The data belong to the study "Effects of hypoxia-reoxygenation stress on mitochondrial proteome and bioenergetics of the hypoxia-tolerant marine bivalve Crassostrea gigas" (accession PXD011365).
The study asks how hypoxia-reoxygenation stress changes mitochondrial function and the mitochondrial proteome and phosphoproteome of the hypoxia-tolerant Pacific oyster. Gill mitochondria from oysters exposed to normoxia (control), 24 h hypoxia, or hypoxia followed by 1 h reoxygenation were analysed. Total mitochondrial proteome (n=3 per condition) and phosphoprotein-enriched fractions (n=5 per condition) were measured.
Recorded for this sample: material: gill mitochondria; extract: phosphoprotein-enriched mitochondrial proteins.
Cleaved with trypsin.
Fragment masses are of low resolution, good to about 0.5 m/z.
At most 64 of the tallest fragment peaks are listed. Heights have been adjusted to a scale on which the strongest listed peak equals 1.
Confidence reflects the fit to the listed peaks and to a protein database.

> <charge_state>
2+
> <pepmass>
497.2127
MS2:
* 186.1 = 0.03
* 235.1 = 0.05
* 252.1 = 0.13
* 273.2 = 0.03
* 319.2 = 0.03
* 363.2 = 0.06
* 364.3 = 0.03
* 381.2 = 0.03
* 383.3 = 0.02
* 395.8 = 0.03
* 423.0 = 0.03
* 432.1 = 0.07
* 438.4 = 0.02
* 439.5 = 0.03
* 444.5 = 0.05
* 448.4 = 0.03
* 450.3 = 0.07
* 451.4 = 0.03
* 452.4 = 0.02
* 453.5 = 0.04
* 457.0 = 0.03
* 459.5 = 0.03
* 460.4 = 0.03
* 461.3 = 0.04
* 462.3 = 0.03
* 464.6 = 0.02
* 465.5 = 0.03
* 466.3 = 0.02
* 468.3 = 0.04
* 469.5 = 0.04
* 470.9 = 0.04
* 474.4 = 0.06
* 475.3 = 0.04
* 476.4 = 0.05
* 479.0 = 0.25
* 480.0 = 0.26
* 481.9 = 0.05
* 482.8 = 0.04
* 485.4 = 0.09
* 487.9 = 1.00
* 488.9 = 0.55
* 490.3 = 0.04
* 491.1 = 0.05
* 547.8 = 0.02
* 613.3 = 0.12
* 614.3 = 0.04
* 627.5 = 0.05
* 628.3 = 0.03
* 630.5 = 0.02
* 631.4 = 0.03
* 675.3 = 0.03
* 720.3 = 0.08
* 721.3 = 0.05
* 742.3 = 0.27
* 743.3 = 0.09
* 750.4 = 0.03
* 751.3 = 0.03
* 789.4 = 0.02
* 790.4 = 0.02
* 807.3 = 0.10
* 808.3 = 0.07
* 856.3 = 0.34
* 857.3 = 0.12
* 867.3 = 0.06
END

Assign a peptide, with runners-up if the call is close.
HNEYMGSR
Chance of being right: 99%

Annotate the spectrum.
235.1 b2-NH3, 252.1 b2, 319.2 y3, 381.2 b3, 487.9 precursor-H2O^2, 613.3 y5, 614.3 y5 13C, 675.3 b5, 742.3 y6, 743.3 y6 13C, 856.3 y7, 857.3 y7 13C

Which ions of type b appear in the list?
b2, b3 and b5.

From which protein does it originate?
mitogen-activated protein kinase kinase (CGI_10009421, K1RIQ1), residues 175 to 182 (shared; other genes: 2).

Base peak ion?
The identity of the m/z 487.9 peak is precursor-H2O^2: the whole peptide after loss of water.

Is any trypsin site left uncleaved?
It has none.